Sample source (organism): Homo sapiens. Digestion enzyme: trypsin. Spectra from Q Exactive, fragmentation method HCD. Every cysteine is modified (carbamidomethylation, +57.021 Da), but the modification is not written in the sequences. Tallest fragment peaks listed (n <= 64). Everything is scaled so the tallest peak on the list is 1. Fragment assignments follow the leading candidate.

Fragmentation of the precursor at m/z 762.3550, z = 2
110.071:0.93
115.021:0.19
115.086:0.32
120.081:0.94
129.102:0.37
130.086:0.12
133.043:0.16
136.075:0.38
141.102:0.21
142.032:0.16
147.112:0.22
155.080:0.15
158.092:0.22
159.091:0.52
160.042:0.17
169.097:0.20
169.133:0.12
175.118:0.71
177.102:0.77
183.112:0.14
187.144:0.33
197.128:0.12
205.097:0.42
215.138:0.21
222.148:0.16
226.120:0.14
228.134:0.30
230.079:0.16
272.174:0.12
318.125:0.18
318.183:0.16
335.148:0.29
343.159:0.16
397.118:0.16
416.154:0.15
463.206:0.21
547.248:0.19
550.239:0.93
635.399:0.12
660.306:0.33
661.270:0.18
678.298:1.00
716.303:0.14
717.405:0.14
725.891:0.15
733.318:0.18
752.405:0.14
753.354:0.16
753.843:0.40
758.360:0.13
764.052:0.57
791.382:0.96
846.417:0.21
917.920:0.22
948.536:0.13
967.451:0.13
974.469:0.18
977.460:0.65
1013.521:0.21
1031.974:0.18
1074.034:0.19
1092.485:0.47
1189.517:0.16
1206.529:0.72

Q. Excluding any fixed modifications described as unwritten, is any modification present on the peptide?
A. No modification to report.

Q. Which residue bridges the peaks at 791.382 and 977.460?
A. Between the peaks lies a gap of 186.078, matching tryptophan (W), for which the residue mass is 186.079.

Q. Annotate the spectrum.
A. y1 at 175.118; y2 at 335.148; y3 at 463.206; y4 at 550.239; y5 at 678.298; y6 at 791.382; y7 at 977.460; y8 at 1092.485; y9 at 1206.529; y10²⁺ at 660.306; b2 at 205.097; b3 at 318.183; b5 at 547.248; b7 at 846.417; b8 at 974.469; y1-NH3 at 158.092; y2-NH3 at 318.125; y5-NH3 at 661.270; b6-NH3 at 716.303; a2 at 177.102; precursor-H2O²⁺ at 753.354; precursor-NH3²⁺ at 753.843; internal-IN at 228.134; internal-ND at 230.079; internal-IND at 343.159; internal-NDW at 416.154; imm(F) at 120.081; imm(C(cam)) at 133.043; imm(W) at 159.091

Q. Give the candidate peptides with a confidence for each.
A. GFINDWLQSQCR
Estimated probability: 99%
Alternatives: n/a

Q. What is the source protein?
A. SWI/SNF-related matrix-associated actin-dependent regulator of chromatin subfamily D member 1 (SMARCD1, Q96GM5), residues 450 to 461.